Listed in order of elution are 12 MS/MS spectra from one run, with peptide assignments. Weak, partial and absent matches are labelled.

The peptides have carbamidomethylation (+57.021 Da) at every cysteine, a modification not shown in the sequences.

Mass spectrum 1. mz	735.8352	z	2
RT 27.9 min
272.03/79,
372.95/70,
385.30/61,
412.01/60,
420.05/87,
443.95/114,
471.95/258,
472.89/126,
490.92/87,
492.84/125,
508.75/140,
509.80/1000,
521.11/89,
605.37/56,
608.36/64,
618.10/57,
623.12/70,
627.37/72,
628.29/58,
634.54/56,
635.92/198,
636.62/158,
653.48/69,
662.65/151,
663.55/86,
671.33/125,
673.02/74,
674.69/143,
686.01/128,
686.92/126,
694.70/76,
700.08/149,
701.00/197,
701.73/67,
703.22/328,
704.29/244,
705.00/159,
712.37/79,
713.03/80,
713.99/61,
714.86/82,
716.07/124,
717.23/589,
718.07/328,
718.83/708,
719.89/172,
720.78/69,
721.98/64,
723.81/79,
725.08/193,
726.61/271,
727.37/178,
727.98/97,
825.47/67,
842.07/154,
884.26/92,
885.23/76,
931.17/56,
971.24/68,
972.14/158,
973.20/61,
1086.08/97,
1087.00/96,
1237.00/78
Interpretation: SLAIDESSM(+15.99)TGESK, moderate, 80%
Fragment ions: {"y(12)++": 635.92, "y(5)": 521.11, "y(4)": 420.05, "b(3)": 272.03, "y(9)": 971.24, "y(8)-NH3": 825.47, "b(4)": 385.30}

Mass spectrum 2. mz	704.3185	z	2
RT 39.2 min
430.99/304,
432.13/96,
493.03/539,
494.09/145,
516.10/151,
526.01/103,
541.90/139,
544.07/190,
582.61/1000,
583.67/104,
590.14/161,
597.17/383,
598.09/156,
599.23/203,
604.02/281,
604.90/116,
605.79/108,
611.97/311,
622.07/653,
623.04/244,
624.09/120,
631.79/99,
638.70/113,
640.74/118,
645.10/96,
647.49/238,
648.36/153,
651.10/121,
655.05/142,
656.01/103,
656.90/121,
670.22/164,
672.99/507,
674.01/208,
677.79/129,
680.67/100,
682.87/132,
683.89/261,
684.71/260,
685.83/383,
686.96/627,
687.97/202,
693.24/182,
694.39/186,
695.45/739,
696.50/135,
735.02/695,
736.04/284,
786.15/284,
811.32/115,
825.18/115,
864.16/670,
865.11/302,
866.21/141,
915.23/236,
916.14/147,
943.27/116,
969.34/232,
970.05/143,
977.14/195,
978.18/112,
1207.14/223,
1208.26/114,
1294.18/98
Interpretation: ISDDLEIECEGK, low, 50%; else ISDDLELECEGK, low, 50%
The sequence fits with Ile and with Leu.
Fragment ions (best match): {"prec-H2O++": 695.45, "y(6)": 735.02, "y(7)": 864.16, "y(5)": 622.07, "y(4)": 493.03, "b(6)": 672.99, "b(4)": 430.99, "y(7) M+1": 865.11, "b(7)": 786.15, "y(6) M+1": 736.04, "y(5)-H2O or y(10)++": 604.02, "y(5) M+1": 623.04, "b(8)": 915.23, "b(6) M+1": 674.01, "y(8)": 977.14, "b(5)": 544.07, "a(5)": 516.10, "b(8) M+1": 916.14, "y(4) M+1": 494.09, "b(6)-H2O": 655.05, "y(8) M+1": 978.18, "b(5)-H2O": 526.01, "b(4) M+1": 432.13, "a(6)": 645.10}

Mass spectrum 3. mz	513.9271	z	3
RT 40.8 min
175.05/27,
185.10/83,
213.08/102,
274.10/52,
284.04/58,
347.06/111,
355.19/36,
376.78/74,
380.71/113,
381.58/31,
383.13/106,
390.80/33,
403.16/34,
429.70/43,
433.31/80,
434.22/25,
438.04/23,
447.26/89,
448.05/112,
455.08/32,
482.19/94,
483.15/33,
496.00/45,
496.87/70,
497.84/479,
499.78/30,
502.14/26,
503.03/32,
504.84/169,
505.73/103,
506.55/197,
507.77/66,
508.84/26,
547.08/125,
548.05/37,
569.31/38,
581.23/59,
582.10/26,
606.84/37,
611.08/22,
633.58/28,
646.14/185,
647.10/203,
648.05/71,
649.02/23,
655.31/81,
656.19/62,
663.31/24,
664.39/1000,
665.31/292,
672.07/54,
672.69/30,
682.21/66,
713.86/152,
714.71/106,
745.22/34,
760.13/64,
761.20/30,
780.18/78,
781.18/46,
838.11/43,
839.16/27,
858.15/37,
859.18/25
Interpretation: LVAHEDDLGENSIK, very high, 99%
Modifications: none | Molecular formula: C65H106N18O25 | Explained intensity: 38% | Peptide ends: one end was not made by the enzyme | Stretches of unproven order: H4-D7, G9-N11, S12-K14
Fragment ions: {"y(12)++": 664.39, "y(6)": 647.10, "y(13)++": 713.86, "y(7)++": 380.71, "y(3)": 347.06, "b(2)": 213.08, "b(8)++": 447.26, "a(2)": 185.10, "y(12)-H2O++": 655.31, "b(7)": 780.18, "y(6) M+1": 648.05, "b(3)": 284.04, "b(7) M+1": 781.18}

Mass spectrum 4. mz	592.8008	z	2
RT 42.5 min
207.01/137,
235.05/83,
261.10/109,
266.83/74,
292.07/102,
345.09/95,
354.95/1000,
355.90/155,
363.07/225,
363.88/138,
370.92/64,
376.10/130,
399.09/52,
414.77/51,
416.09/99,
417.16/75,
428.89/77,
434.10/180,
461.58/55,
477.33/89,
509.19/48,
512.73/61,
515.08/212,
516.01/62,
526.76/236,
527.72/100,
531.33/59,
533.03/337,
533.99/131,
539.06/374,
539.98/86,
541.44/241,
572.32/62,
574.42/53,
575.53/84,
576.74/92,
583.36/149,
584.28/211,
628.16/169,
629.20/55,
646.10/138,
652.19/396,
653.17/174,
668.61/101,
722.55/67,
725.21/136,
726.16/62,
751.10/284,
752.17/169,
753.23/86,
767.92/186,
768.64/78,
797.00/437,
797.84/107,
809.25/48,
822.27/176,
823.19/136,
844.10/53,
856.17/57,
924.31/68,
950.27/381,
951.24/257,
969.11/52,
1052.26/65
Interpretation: SFGAAVIYN(+0.98)NK, high, 90%; else SFGAAVIYNN(+0.98)K, very low, 5%
The site of the modification is ambiguous.
Modifications: deamidation on N9 | Molecular formula: C54H81N13O17 | Explained intensity: 49% | Stretches of unproven order: S1-F2, N10-K11
Fragment ions (best match): {"y(5)": 652.19, "y(9)": 950.27, "y(4)": 539.06, "b(6)": 533.03, "y(6)": 751.10, "y(9) M+1": 951.24, "b(4)": 363.07, "b(6)-H2O": 515.08, "b(5)": 434.10, "y(7)": 822.27, "y(5) M+1": 653.17, "b(7)-H2O": 628.16, "y(6) M+1": 752.17, "b(7)": 646.10, "a(2)": 207.01, "b(6) M+1": 533.99, "y(3)": 376.10, "y(2)": 261.10, "b(3)": 292.07, "b(5)-H2O": 416.09, "b(4)-H2O": 345.09, "y(4) M+1": 539.98, "b(2)": 235.05, "b(9)": 924.31, "b(6)-H2O M+1": 516.01, "b(7)-H2O M+1": 629.20, "b(8)": 809.25}

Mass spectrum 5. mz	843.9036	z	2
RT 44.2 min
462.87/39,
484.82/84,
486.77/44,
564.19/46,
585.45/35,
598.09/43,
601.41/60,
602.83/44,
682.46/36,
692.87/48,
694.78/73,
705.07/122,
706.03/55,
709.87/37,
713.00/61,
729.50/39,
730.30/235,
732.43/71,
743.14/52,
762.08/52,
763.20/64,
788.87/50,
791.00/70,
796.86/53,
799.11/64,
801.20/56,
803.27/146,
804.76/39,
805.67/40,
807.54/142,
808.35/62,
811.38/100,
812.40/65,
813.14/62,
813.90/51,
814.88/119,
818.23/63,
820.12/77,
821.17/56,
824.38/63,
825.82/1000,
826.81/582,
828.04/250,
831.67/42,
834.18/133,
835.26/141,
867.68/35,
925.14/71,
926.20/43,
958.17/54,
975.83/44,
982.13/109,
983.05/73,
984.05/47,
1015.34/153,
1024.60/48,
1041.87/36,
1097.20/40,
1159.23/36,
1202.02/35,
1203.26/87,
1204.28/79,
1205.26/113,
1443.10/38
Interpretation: unassigned

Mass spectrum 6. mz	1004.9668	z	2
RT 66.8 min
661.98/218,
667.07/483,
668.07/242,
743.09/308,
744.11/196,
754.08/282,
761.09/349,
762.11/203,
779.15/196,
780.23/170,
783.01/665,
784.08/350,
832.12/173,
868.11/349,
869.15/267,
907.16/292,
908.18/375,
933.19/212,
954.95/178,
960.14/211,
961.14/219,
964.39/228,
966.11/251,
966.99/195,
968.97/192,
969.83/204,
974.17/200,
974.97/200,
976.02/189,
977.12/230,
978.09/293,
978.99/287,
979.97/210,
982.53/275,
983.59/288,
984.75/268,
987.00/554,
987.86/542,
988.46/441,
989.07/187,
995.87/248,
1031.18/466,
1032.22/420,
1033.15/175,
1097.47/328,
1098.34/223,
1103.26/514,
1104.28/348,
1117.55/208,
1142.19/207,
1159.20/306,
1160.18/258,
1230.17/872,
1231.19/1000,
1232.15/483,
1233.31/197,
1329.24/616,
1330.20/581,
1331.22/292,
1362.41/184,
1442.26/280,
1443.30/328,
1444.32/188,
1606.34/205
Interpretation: GSGSN(+0.98)YIVAQYNSPFEFK, high, 90%
Modifications: deamidation on N5 | Molecular formula: C92H129N21O30 | Explained intensity: 33% | Stretches of unproven order: G1-I7, P14-K18
Fragment ions: {"y(10)": 1230.17, "y(11)": 1329.24, "y(11) M+1": 1330.20, "y(5)": 667.07, "y(8)": 1031.18, "b(8)-H2O": 761.09, "y(7)": 868.11, "y(9)": 1159.20, "b(10)": 978.09, "y(6)": 754.08, "y(9) M+1": 1160.18, "prec-H2O++": 995.87, "y(5) M+1": 668.07, "b(10)-NH3": 961.14, "b(7)-H2O": 661.98, "b(10)-H2O": 960.14, "y(9)-NH3": 1142.19, "b(8)": 779.15, "b(9)-H2O": 832.12}

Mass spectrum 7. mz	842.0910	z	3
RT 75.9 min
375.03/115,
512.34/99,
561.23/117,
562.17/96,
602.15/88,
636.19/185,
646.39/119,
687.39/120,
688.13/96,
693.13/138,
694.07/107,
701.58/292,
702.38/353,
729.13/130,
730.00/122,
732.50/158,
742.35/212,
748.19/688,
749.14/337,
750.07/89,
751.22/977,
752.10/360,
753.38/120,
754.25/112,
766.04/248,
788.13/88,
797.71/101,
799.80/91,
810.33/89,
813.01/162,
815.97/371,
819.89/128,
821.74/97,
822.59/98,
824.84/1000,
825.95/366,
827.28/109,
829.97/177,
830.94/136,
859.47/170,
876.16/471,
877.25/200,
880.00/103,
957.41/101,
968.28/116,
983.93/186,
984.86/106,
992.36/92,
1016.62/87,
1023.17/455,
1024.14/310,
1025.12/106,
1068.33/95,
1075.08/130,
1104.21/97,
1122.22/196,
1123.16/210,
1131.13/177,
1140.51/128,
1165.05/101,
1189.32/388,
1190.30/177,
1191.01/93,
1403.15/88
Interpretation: LAIDAYTQAIDLDPTDATLFSNR, very low, 25%
Fragment ions: {"y(15)++": 824.84, "b(14)++": 751.22, "b(7)": 748.19, "b(8)": 876.16, "b(13)++": 702.38, "b(7) M+1": 749.14, "b(8) M+1": 877.25, "y(5)": 636.19, "b(20)++": 1075.08, "y(10)++": 561.23, "b(19)-H2O++": 992.36}

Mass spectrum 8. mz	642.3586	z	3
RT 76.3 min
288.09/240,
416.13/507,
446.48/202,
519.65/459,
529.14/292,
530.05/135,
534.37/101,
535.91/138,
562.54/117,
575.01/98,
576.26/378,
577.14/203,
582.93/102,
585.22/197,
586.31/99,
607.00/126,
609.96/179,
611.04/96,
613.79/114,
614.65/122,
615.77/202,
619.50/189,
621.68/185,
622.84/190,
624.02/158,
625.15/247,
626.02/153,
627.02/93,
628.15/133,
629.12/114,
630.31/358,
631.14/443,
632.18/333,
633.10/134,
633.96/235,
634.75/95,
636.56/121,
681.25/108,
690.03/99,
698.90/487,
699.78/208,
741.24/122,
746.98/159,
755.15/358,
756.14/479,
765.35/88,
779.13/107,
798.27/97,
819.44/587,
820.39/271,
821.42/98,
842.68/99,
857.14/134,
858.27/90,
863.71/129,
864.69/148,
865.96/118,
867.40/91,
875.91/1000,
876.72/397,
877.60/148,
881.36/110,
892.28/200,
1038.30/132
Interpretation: SHIVAAVENFTNLLQIR, moderate, 75%
Fragment ions: {"b(16)++": 875.91, "b(15)++": 819.44, "y(3)": 416.13, "b(13)++": 698.90, "y(6)": 756.14, "b(11)-H2O++": 576.26, "b(14)++": 755.15, "y(4)": 529.14, "y(2)": 288.09, "b(11)++": 585.22, "y(4) M+1": 530.05, "prec-H2O+++": 636.56}

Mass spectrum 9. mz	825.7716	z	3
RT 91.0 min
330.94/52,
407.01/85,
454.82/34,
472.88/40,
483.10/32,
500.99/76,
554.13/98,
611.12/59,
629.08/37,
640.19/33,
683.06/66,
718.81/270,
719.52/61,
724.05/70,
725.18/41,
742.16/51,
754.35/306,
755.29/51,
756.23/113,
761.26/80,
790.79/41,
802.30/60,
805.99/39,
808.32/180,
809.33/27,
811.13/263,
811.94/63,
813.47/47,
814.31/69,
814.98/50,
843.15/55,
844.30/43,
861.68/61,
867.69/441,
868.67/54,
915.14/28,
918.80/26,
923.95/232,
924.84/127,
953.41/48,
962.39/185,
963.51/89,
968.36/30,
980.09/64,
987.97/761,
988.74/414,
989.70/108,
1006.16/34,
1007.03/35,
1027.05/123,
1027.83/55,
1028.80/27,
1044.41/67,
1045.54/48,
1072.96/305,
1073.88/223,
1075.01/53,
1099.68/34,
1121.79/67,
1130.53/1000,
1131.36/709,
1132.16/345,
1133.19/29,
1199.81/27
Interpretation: SQN(+0.98)GIQLLLAAEQEAQHIVNAAR, high, 95%
Modifications: deamidation on N3 | Molecular formula: C105H175N33O36 | Explained intensity: 47% | Stretches of unproven order: S1-Q2, G4-I5, L9-A10, A11-R23
Fragment ions: {"y(21)++": 1130.53, "y(18)++": 987.97, "y(16)++": 867.69, "y(14)++ or y(21)+++": 754.35, "y(20)++": 1072.96, "y(13)++": 718.81, "y(15)++": 811.13, "y(17)++": 923.95, "y(9)-NH3": 962.39, "y(9)-NH3 M+1": 963.51, "y(11)-H2O+++": 407.01}

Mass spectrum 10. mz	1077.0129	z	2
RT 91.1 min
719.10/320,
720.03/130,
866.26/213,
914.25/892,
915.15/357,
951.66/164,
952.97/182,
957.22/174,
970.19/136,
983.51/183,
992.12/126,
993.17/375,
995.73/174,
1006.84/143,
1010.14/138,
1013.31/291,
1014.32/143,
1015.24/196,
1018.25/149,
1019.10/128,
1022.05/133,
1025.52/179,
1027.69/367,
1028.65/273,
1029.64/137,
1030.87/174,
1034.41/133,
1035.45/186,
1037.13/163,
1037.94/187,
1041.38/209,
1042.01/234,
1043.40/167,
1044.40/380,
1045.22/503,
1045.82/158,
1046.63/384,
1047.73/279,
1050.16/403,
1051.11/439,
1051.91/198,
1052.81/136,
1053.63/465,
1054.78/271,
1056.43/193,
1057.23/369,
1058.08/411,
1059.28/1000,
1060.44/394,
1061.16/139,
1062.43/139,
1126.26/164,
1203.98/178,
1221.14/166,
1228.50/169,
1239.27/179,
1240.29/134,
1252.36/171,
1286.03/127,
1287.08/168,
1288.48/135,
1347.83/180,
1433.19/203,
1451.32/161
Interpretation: unidentified

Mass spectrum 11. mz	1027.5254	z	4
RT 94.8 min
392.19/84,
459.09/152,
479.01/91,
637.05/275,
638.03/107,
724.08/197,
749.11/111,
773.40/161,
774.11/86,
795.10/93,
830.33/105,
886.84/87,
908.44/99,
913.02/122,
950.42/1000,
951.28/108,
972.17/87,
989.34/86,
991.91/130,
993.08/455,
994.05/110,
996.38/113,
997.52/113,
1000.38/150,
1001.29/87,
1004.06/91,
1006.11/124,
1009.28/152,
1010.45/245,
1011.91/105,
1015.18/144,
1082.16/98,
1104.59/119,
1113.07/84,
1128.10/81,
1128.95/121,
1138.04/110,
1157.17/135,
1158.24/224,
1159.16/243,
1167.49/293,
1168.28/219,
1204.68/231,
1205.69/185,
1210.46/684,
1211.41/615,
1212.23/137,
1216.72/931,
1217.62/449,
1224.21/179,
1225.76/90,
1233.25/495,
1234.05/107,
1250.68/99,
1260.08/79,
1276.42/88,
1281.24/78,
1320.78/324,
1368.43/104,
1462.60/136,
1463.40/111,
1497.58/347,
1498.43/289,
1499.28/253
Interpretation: VIFVPDYNVSVAELLIPASELSQHISTAGMEASGTSNMK as its M+1 isotope, low, 60%; else VVFIPDYNVSVAELLIPASELSQHISTAGMEASGTSNMK as its M+1 isotope, very low, 25%
The fragments do not clearly separate these candidates.
Fragment ions (best match): {"y(35)+++": 1216.72, "b(11)": 1233.25, "b(28)++": 1497.58, "y(23)++": 1167.49, "y(6)": 637.05, "y(7)": 724.08, "y(24)++": 1224.21, "b(4)": 459.09, "b(27)++": 1462.60, "y(6) M+1": 638.03, "b(11) M+1": 1234.05, "b(25)++": 1368.43, "y(8)": 795.10, "y(4)": 479.01, "y(3)": 392.19}

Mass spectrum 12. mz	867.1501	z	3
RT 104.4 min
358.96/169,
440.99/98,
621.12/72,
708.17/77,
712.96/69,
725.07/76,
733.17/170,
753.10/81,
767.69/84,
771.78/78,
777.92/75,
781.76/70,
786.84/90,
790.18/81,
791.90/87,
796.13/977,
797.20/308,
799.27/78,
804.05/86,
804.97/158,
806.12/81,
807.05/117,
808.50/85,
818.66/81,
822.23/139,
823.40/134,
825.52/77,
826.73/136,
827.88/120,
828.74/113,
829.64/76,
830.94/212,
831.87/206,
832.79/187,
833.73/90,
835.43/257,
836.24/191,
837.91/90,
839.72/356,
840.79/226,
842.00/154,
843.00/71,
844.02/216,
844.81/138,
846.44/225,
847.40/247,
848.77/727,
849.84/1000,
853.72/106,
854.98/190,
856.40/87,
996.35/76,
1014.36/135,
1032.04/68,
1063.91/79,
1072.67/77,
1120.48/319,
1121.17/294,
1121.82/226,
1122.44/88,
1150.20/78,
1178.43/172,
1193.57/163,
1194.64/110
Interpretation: no reliable match

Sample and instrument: The peptides come from proteins digested with trypsin. Fragmentation = CID. Fragments were measured at unit resolution, so match them within 0.5 m/z.